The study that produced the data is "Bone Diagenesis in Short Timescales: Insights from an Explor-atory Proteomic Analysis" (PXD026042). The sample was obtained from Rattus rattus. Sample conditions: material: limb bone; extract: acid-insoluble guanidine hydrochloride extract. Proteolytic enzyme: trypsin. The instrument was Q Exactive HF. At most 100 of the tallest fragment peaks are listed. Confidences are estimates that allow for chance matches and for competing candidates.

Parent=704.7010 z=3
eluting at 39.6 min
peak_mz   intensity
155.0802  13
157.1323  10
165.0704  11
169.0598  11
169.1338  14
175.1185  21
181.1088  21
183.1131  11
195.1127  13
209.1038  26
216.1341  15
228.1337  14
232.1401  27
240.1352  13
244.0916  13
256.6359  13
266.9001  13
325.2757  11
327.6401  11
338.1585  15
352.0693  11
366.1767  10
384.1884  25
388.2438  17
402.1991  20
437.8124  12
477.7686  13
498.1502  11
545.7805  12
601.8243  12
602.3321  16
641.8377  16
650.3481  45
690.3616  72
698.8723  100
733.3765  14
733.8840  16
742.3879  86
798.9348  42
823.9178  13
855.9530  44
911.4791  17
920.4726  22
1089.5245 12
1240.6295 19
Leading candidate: GSKENLSPPLGEC[Carbamidomethyl]LLERGR
Certainty: 0.99
Other possibilities: none close
Formula: C88H150N28O30S
Mass error: +0.9 ppm
Backbone bonds with an ion: 10 of 18
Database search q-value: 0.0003
Protein: Prothrombin (F2, P18292)
Observed mass: 2111.081 Da
Order not shown by the fragments: G1-K3, L10-E16
Peak identities: y1+ 175.1185; internal PP 195.1127; internal SK 216.1341; internal NL 228.1337; y2+ 232.1401; internal EN 244.0916; b4-H2O+ 384.1884; y3+ 388.2438; b4+ 402.1991; y10++ 601.8243; y11-NH3++ 641.8377; y11++ 650.3481; y12-NH3++ 690.3616; y12++ 698.8723; y13-H2O++ 733.3765; y13-NH3++ 733.8840; y13++ 742.3879; y14++ 798.9348; y15++ 855.9530; y16-H2O++ 911.4791; y16++ 920.4726